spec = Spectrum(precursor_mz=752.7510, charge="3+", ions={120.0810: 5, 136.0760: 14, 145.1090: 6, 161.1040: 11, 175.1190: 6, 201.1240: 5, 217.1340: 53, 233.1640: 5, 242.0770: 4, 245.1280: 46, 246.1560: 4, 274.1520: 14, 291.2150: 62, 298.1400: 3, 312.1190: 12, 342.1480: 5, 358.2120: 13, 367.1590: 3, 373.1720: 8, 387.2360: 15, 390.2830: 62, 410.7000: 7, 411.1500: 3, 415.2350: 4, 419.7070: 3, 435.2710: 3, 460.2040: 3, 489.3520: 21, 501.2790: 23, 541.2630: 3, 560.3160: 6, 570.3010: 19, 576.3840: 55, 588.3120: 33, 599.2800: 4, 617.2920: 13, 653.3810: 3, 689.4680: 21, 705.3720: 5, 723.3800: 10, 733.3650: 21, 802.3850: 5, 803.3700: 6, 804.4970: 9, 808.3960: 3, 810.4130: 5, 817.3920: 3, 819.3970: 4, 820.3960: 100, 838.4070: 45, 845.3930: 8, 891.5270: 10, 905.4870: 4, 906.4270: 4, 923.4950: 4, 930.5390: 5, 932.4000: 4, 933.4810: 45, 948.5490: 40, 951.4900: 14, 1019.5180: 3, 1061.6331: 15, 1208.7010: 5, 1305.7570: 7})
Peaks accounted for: y1 +K(+144.10) 291.22 | y2 +V 390.28 | y3 +V 489.35 | y4 +S 576.38 | y5 +I 689.47 | y6 +D 804.50 | y7 +S 891.53 | y8 +G 948.55 | y9 +L 1061.63 | y10 +F 1208.70 | y11 +P 1305.76 | y11++ 653.38 | b1 +(+144.10)-E 274.15 | b2 +L 387.24 | b3 +N 501.28 | b4 +S 588.31 | b6 +YS 838.41 | b7 +I 951.49 | y8-H2O 930.54 | b4-H2O 570.30 | b5-H2O 733.37 | b6-H2O 820.40 | b7-H2O 933.48 | a1 246.16 | a4 560.32 | a6 810.41 | a7 923.50 | internal SI 201.12 | internal PF-CO 217.13 | internal PF 245.13 | internal IPF 358.21 | internal LGSD 373.17 | internal PFLG 415.24 | internal PFLGSD 617.29 | Imm-F 120.08 | Imm-Y 136.08 | tag ion 145.11
Top hit: (+144.10)-ELNSYSIPFLGSDISVVK(+144.10)
Match confidence: very high
PTMs: an iTRAQ 4-plex tag on the N-terminus and an iTRAQ 4-plex tag on K18; Formula: C98[13C]6H166N22[15N]2O31; Calculated mass: 2255.2293 Da; Share of listed intensity explained: 86%; Bond coverage: 16 of 17; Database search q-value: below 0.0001; From protein: Saccharopine dehydrogenase-like oxidoreductase (Sccpdh, Q8R127); Taxon: Mus musculus; Neutral mass: 2255.231 Da; Order taken from the database: Y5-S6

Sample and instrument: Source organism: Mus musculus. The proteins underwent trypsin digestion. The experiment used Q Exactive as its mass spectrometer.